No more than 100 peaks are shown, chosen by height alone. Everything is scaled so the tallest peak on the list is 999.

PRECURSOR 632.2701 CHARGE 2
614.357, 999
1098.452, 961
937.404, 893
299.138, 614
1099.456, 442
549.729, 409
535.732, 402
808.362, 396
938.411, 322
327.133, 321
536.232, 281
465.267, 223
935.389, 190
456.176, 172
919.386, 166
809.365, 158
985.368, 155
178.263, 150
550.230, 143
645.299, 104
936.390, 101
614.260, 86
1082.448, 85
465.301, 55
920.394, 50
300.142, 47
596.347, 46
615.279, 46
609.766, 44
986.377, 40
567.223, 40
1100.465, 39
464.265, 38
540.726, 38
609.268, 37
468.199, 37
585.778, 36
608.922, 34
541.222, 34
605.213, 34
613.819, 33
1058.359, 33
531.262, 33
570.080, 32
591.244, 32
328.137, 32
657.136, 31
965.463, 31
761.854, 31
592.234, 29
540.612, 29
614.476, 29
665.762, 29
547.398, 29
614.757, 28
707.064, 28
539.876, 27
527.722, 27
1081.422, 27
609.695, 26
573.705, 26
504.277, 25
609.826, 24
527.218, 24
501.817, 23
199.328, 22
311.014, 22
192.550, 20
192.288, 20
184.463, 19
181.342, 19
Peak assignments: y5 645.30, y6 808.36, y7 937.40, b2 327.13, b3 456.18, b7 985.37, b8 1098.45, b8²⁺ 549.73, y7-H2O 919.39, y8-H2O 1082.45, b8-NH3 1081.42, b8-H2O²⁺ 540.73, a2 299.14, a2 iso1 300.14, b2 iso1 328.14, b8-H2O²⁺ iso1 541.22, b8²⁺ iso1 550.23, y6 iso1 809.37, y7-H2O iso1 920.39, y7 iso1 938.41, b7 iso1 986.38, b8 iso1 1099.46, b8 iso2 1100.47
Sequence: YYEYNHDLF, 0.99
PTMs: none
Calculated monoisotopic mass: 1262.5244 Da
Error: +1.0 ppm
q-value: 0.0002
Protein match: Protein salvador homolog 1 (SAV1, Q9H4B6)
Location: 158-166
Stretches of unproven order: N5-D7

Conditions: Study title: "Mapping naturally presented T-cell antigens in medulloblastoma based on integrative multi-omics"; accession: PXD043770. Species: Homo sapiens. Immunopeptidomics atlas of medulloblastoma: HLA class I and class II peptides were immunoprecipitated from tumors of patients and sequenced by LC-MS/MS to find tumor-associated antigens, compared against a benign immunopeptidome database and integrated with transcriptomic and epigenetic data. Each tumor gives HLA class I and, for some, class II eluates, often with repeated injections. Sample conditions: material: brain tumor tissue; clinical group: medulloblastoma; extract: HLA class I immunoprecipitation (W6/32). These peptides were analyzed without prior protease digestion. The fragmentation method was CID, and the measurements were made on Orbitrap Fusion Lumos.